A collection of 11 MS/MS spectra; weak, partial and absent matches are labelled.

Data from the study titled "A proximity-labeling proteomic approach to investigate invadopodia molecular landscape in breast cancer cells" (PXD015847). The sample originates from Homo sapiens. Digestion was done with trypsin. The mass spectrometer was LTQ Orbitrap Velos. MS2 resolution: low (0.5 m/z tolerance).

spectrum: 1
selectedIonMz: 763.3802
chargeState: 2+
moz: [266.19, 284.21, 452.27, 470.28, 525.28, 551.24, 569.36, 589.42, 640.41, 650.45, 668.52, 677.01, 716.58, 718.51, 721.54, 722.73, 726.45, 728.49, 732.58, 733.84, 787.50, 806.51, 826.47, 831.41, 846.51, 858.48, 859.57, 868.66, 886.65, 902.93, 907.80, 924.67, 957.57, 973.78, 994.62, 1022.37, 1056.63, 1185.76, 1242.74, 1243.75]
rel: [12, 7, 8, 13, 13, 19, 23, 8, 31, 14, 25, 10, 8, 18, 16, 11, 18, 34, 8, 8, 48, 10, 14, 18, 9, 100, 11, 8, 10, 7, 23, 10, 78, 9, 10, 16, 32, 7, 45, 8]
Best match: (ac)-LQGEVVAFDYQSK, probability 35%; or other, probability 65%
Annotated peaks: 266.19 b2-H2O | 284.21 b2 | 452.27 b4-H2O | 470.28 b4 | 525.28 y4 | 551.24 b5-H2O | 569.36 b5 | 640.41 y5 | 650.45 b6-H2O | 668.52 b6 | 677.01 y12-H2O++ | 721.54 b7-H2O | 787.50 y6 | 858.48 y7 | 859.57 y7 iso1 | 886.65 b8 | 957.57 y8 | 1056.63 y9 | 1185.76 y10 | 1242.74 y11 | 1243.75 y11 iso1

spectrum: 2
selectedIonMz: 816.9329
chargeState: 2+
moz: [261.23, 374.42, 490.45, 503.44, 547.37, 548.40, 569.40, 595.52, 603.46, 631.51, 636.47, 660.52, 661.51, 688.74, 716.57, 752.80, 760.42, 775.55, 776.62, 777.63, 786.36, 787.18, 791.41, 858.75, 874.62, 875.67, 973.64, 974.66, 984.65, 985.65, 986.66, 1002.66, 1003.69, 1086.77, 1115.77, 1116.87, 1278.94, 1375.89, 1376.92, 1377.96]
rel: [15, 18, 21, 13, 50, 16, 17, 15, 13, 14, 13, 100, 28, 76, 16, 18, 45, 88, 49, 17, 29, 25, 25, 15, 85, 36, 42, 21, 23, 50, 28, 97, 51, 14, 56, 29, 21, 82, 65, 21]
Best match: (cam)-STQVWTIEKLENK, probability 50%; or other, probability 50%
Annotated peaks: 261.23 y2 | 374.42 b3 | 503.44 y4 | 631.51 y5 | 760.42 y6 or b6 | 984.65 b8-H2O | 1002.66 b8 | 1003.69 b8 iso1

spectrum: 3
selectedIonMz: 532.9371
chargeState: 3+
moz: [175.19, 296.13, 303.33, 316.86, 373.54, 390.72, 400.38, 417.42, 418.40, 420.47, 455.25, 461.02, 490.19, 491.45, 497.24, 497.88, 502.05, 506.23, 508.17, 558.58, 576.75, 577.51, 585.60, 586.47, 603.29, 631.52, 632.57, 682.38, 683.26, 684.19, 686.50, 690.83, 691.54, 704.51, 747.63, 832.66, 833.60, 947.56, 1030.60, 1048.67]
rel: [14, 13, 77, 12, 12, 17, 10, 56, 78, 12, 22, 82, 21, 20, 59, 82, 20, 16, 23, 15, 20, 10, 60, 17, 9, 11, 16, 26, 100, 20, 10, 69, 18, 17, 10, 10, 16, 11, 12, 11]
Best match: unassigned

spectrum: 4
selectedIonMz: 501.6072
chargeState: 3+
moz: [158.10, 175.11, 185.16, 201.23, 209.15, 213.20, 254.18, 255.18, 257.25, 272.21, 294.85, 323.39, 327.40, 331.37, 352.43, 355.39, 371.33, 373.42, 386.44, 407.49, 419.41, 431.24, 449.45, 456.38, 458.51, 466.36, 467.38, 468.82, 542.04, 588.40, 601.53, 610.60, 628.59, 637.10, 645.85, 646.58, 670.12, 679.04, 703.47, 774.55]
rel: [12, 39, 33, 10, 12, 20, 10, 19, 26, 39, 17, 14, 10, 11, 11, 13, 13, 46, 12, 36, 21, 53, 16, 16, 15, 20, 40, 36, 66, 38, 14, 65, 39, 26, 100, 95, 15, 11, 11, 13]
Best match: VIAHGKDH(cam)PTAATK, probability 45%; or VIAHGKD(cam)HPTAATK, probability 20%; or VIAHGK(cam)DHPTAATK, probability 5%; or other, probability 30%
Annotated peaks (best match): 185.16 a2 | 213.20 b2 | 294.85 y6++ or b6-H2O++ | 352.43 b7-H2O++ | 407.49 y11+++ | 419.41 b12+++ | 431.24 y12+++ | 449.45 y8++ or b8-H2O++ | 458.51 b8++ | 468.82 y13+++ | 542.04 y10++ | 588.40 y6 | 610.60 y11++ | 628.59 b12++ | 645.85 y12++ | 679.04 b13++

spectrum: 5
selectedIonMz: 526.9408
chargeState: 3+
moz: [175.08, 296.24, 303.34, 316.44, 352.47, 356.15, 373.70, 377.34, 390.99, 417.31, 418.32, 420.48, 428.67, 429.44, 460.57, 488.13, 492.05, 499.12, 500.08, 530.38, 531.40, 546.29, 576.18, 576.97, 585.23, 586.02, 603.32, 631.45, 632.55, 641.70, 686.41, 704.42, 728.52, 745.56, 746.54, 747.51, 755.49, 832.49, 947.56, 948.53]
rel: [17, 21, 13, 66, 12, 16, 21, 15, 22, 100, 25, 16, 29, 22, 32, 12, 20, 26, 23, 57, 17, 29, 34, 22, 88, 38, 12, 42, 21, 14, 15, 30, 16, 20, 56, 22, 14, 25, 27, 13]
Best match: MWGRTLEKQSWR isolated at M+1, probability 90%
Bonds covered: 5 of 11 | Organism: Homo sapiens | Order taken from the database: M1-T5, Q9-W11
Annotated peaks: 175.08 y1 | 316.44 y7+++ | 417.31 y6++ | 576.18 y4 | 686.41 y5-H2O | 704.42 y5 | 745.56 b6

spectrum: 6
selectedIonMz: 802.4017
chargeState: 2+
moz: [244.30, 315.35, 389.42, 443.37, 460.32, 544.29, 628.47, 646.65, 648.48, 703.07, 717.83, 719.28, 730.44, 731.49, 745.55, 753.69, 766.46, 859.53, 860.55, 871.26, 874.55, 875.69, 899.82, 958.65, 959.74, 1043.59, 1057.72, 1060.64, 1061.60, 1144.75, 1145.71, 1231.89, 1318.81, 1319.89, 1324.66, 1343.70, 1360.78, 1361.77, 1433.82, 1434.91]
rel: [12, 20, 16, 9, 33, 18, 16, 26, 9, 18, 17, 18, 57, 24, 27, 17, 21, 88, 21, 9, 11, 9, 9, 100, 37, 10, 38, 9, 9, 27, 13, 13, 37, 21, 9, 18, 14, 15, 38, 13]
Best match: (ac)-KDSSSVVEWTQAPK, probability 85%; or other, probability 15%
Bonds covered: 12 of 13 | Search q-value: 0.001 | Organism: Homo sapiens | Order taken from the database: P13-K14
Annotated peaks: 244.30 y2 | 315.35 y3 | 443.37 y4 | 460.32 b4 | 628.47 b6-H2O | 717.83 y13++ | 730.44 y6 | 731.49 y6 iso1 | 745.55 b7 | 859.53 y7 | 860.55 y7 iso1 | 874.55 b8 | 958.65 y8 | 959.74 y8 iso1 | 1043.59 b9-NH3 | 1057.72 y9 | 1060.64 b9 | 1144.75 y10 | 1145.71 y10 iso1 | 1231.89 y11 | 1318.81 y12 | 1319.89 y12 iso1 | 1343.70 b12-NH3 | 1360.78 b12 | 1361.77 b12 iso1 | 1433.82 y13 | 1434.91 y13 iso1

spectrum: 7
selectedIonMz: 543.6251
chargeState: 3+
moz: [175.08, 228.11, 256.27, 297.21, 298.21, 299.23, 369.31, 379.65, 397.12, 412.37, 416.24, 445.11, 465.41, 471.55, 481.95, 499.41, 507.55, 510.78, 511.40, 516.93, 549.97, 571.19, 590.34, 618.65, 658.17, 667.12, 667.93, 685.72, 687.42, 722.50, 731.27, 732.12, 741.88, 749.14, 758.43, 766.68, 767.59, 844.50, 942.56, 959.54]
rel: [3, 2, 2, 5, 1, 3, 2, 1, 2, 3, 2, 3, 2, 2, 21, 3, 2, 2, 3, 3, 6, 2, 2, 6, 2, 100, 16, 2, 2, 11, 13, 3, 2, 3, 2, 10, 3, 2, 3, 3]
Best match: PAQPHRPSPASSLQR, probability 99%
Bonds covered: 8 of 14 | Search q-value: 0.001 | Organism: Homo sapiens | Order taken from the database: P7-S8, P9-Q14
Annotated peaks: 175.08 y1 | 297.21 b3 | 445.11 y12+++ | 481.95 y13-H2O+++ or y13-NH3+++ | 549.97 y10++ | 618.65 y11++ | 667.12 y12++ | 687.42 b6 | 731.27 y13++ | 758.43 y7 | 766.68 y14++ | 942.56 y9

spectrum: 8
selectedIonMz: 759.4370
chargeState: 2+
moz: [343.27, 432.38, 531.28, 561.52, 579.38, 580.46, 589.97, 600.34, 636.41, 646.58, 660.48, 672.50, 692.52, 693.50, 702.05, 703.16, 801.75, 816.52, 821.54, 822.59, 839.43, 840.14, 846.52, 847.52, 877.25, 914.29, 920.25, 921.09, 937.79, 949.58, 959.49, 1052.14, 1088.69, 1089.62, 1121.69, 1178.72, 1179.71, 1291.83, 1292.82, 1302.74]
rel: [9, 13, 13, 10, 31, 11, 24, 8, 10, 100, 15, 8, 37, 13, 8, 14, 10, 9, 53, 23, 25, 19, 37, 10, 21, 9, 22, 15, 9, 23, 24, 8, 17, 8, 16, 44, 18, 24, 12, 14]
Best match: LIIGD(cam)KEIFGISR, probability 70%; or other, probability 30%
Annotated peaks: 432.38 y4 | 561.52 y9++ | 579.38 y5 | 580.46 y5 iso1 | 589.97 y10++ | 646.58 y11++ | 672.50 b12++ | 692.52 y6 | 693.50 y6 iso1 | 703.16 y12++ | 821.54 y7 | 822.59 y7 iso1 | 949.58 y8 | 1121.69 y9 | 1178.72 y10 | 1179.71 y10 iso1 | 1291.83 y11 | 1292.82 y11 iso1

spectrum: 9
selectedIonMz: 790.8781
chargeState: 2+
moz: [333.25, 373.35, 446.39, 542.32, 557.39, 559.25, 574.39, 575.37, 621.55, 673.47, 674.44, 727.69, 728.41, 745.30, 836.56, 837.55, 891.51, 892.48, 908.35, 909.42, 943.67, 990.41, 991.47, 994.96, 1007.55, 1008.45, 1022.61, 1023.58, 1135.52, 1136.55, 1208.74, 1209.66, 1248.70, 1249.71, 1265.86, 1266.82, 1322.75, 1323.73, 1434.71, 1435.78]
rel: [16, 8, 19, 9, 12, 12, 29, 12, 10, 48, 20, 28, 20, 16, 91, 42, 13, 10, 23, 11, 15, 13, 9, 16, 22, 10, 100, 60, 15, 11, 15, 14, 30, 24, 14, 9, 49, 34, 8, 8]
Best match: (cam)-NSGGWWYVQIGEK, probability 65%; or other, probability 35%
Annotated peaks: 333.25 y3 | 373.35 b4 | 446.39 y4 | 542.32 b5-NH3 | 557.39 y5-NH3 | 559.25 b5 | 574.39 y5 | 575.37 y5 iso1 | 673.47 y6 | 674.44 y6 iso1 | 728.41 b6-NH3 | 745.30 b6 | 836.56 y7 | 837.55 y7 iso1 | 891.51 b7-NH3 | 908.35 b7 | 909.42 b7 iso1 | 990.41 b8-NH3 | 991.47 b8-NH3 iso1 | 1007.55 b8 | 1008.45 b8 iso1 | 1022.61 y8 | 1023.58 y8 iso1 | 1135.52 b9 | 1136.55 b9 iso1 | 1208.74 y9 | 1209.66 y9 iso1 | 1248.70 b10 | 1249.71 b10 iso1 | 1265.86 y10 | 1266.82 y10 iso1 | 1322.75 y11 | 1323.73 y11 iso1 | 1434.71 b12 | 1435.78 b12 iso1

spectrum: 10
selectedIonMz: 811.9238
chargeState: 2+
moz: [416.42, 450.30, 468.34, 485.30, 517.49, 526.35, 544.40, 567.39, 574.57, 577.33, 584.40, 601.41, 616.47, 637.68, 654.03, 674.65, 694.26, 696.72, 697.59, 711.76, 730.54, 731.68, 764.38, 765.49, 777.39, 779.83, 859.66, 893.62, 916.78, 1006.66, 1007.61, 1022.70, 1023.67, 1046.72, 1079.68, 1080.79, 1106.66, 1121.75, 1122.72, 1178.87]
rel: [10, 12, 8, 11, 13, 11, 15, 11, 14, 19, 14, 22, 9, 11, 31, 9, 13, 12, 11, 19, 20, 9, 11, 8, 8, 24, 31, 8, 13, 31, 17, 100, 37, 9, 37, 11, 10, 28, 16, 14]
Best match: SNDK(cam)VYENVTGLVK, probability 35%; or SND(cam)KVYENVTGLVK, probability 15%; or (cam)-SNDKVYENVTGLVK, probability 10%; or SNDKVYE(cam)NVTGLVK, probability 10%; or other, probability 30%
Annotated peaks (best match): 416.42 y4 | 485.30 b4-NH3 | 517.49 y5 | 584.40 b5-NH3 | 601.41 b5 | 616.47 y6 | 654.03 y11++ | 711.76 y12++ | 730.54 y7 | 731.68 y7 iso1 | 764.38 b6 | 859.66 y8 | 893.62 b7 | 1022.70 y9 | 1023.67 y9 iso1 | 1106.66 b9 | 1121.75 y10 | 1122.72 y10 iso1

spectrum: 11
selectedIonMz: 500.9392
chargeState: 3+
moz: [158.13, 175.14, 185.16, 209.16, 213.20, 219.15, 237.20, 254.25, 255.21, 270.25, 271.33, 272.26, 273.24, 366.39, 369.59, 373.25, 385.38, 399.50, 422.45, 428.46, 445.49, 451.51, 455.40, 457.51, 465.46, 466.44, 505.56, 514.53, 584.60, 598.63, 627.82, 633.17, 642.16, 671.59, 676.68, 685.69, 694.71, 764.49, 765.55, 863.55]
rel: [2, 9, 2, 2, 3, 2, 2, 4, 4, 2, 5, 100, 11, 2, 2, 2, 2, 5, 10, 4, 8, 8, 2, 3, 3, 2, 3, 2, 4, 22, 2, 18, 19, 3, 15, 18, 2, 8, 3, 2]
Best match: RPAQPHRPSPASSL, probability 50%; or other, probability 50%
Annotated peaks: 219.15 y2 | 237.20 b2-NH3 | 254.25 b2 | 422.45 b7++ | 514.53 b9++ | 598.63 b11++ | 642.16 b12++ | 685.69 b13++